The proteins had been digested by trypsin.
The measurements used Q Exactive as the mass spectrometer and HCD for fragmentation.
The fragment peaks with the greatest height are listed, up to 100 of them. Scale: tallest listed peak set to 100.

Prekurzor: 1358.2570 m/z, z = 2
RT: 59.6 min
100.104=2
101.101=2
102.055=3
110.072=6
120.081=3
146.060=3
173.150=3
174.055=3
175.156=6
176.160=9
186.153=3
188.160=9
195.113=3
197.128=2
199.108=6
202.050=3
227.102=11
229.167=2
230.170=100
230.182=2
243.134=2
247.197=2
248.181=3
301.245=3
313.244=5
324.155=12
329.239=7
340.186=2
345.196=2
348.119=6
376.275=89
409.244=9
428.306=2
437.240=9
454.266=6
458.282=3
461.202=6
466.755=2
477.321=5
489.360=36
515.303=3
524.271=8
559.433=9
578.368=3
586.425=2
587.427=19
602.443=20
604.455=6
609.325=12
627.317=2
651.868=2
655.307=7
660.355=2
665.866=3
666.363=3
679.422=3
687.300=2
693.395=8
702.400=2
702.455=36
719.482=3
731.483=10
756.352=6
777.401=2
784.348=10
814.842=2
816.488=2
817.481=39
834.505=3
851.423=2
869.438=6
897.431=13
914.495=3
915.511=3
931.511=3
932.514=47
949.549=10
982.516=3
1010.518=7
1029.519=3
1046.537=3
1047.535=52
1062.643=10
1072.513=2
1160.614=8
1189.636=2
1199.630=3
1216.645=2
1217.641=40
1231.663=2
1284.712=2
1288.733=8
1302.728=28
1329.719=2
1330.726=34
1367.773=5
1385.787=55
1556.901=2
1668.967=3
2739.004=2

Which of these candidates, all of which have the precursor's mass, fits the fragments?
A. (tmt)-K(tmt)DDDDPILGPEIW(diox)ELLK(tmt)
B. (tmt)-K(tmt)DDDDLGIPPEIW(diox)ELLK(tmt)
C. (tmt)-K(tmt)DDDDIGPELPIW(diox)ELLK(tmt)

Choice B, (tmt)-K(tmt)DDDDLGIPPEIW(diox)ELLK(tmt).

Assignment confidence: 90%
Identified fragments:
102.055: Imm-E
195.113: internal-PP
199.108: internal-PE-28
227.102: internal-PE
230.170: tag ion
243.134: internal-EI
324.155: internal-PPE
340.186: internal-PEI
348.119: internal-W(diox)E
376.275: y1
437.240: internal-IPPE
461.202: internal-EIW(diox)
489.360: y2
559.433: a1
587.427: b1
602.443: y3
655.307: internal-PPEIW(diox)
665.866: b8^2+
666.363: b8^2+ isotope
687.300: internal-PEIW(diox)E
693.395: y9^2+
702.455: b2
731.483: y4
784.348: internal-PPEIW(diox)E
817.481: b3
914.495: b4-18
932.514: b4
949.549: y5
1029.519: b5-18
1047.535: b5
1062.643: y6
1160.614: b6
1199.630: b7-18
1217.641: b7
1288.733: y8
1302.728: a8
1330.726: b8
1367.773: y9-18
1385.787: y9
1668.967: y12